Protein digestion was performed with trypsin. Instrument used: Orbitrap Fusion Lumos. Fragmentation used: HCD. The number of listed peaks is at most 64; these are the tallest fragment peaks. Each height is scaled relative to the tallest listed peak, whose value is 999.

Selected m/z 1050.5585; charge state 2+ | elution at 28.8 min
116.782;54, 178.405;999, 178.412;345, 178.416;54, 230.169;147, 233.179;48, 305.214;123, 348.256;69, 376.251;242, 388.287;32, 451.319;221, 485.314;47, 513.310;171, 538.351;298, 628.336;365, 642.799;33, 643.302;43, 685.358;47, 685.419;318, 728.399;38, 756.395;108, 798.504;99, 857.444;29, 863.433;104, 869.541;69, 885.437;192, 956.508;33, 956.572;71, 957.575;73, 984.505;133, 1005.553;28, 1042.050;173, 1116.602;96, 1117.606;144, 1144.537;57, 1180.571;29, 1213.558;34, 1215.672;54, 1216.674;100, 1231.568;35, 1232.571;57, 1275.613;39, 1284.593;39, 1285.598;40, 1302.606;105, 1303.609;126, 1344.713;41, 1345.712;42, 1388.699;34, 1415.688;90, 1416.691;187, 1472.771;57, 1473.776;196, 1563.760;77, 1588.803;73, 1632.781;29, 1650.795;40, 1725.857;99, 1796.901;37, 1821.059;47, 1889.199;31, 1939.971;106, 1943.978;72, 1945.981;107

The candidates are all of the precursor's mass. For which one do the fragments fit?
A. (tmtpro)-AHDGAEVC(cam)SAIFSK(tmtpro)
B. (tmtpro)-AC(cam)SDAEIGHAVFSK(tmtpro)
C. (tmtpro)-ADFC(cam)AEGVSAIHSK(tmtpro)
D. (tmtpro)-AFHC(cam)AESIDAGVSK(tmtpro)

A, (tmtpro)-AHDGAEVC(cam)SAIFSK(tmtpro).

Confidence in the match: very high
Matched peaks: 305.214 [intact tag], 348.256 [a1], 376.251 [b1], 451.319 [y1], 485.314 [a2], 513.310 [b2], 538.351 [y2], 628.336 [b3], 642.799 [b10-H2O++], 643.302 [b10-H2O++ iso1], 685.358 [b4], 685.419 [y3], 728.399 [a5], 756.395 [b5], 798.504 [y4], 857.444 [a6], 869.541 [y5], 885.437 [b6], 956.508 [a7], 956.572 [y6], 957.575 [y6 iso1], 984.505 [b7], 1042.050 [parent-NH3++], 1116.602 [y7], 1144.537 [b8], 1213.558 [b9-H2O], 1215.672 [y8], 1231.568 [b9], 1284.593 [b10-H2O], 1285.598 [b10-H2O iso1], 1302.606 [b10], 1303.609 [b10 iso1], 1344.713 [y9], 1345.712 [y9 iso1], 1415.688 [b11], 1472.771 [y11]